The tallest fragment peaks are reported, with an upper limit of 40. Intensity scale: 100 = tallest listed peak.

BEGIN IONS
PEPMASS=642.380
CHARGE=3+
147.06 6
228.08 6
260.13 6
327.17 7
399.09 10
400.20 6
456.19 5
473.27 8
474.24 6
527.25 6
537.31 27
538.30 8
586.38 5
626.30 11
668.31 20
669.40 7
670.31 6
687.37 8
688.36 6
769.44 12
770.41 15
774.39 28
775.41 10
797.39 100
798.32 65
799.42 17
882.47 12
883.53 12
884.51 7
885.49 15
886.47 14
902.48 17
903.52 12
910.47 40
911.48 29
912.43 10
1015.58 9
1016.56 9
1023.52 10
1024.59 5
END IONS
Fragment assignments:
y1 +K: 147.06
y2 +I: 260.13
y4 +NV: 473.27
y5 +I: 586.38
y6 +T: 687.37
y7 +S: 774.39
y8 +Q: 902.48
y9 +L: 1015.58
b2 +AR: 228.08
b5 +PIV: 537.31
b6 +M: 668.31
b7 +E: 797.39
b7²⁺: 399.09
b8 +I: 910.47
b9 +L: 1023.52
y8-NH3: 885.49
a7: 769.44
b5 isotope: 538.30
y7 isotope: 775.41
b7 isotope: 798.32
y8 isotope: 903.52
b8 isotope: 911.48
b9 isotope: 1024.59
Possible peptides:
- ARPIVMEILQSTINVIK [near certain]
Chemical formula: C86H153N23O24S | Matched intensity: 75% | Backbone bonds with an ion: 12 of 16 | Protein: Pheophorbide a oxygenase (Tery_3793, Q10Y35) | Protein positions: 189-205 | Organism: Trichodesmium erythraeum

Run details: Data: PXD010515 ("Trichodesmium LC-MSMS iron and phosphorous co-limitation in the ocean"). Derived from Trichodesmium erythraeum IMS101. Sample details: strain: IMS101. Proteolysis: trypsin. Source instrument: Orbitrap Fusion. Fragment tolerance: 0.5 m/z.